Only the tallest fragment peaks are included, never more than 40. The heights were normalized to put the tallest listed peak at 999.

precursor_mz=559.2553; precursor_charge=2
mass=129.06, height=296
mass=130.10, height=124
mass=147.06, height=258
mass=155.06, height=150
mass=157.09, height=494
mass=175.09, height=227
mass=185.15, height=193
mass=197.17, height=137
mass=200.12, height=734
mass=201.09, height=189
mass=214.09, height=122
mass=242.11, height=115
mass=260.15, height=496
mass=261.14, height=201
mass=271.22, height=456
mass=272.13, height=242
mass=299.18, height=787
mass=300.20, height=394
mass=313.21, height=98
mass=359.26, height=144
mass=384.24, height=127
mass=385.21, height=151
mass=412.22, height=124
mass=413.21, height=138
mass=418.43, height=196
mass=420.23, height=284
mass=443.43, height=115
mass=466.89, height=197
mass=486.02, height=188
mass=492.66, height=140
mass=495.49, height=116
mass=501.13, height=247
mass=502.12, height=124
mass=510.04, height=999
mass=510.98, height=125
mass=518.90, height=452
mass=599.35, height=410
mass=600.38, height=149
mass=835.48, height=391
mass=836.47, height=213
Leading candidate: none found
Neutral mass: 1116.496 Da

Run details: Organism: Mus musculus. The data come from Orbitrap Fusion Lumos. The fragment scans are low resolution (about ±0.5 m/z).